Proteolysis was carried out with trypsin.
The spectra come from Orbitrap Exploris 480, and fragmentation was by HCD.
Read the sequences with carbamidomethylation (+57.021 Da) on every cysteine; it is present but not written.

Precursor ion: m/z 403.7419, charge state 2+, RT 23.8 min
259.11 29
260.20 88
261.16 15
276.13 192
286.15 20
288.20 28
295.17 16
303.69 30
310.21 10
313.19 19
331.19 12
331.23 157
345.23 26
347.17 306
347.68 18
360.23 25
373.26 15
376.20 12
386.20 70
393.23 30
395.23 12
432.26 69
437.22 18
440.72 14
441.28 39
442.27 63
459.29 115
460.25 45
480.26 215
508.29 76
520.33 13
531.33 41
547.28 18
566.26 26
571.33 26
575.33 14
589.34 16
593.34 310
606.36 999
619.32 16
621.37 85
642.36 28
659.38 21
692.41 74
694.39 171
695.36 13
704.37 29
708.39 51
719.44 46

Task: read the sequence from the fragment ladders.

The precursor sits at m/z 403.7419 with charge 2+, so the neutral mass is 805.469 Da.

y series, read from the C-terminus, starting from water plus a proton (19.018):
y2 260.20: +241.18 = a gap that may be K + L/I (this step gives no order)
y3 331.23: +71.03 = A
y4 459.29: +128.06 = Q
y5 606.36: +147.07 = F
y6 719.44: +113.08 = L/I
Delta mass, final y ion to intact peptide (MH+): 87.04 = S

Reading, N- to C-terminus: SLFQA[gap 241.18] (unresolved stretches are given as masses). L = Leu or Ile.

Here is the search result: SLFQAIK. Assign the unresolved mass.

IK weighs 241.179, for the gap of 241.18.
Its calculated mass is 805.470 Da, and the precursor gives 805.469.

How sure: firm
Fragment assignments:
- 260.20: y2
- 261.16: int LF
- 276.13: int FQ
- 295.17: y5-NH3 2+
- 303.69: y5 2+
- 313.19: int QAI
- 331.23: y3
- 347.17: int FQA
- 360.23: y6 2+
- 395.23: p-NH3 2+
- 441.28: y4-H2O
- 442.27: y4-NH3
- 459.29: y4
- 547.28: b5
- 589.34: y5-NH3
- 606.36: y5
- 642.36: b6-H2O
- 719.44: y6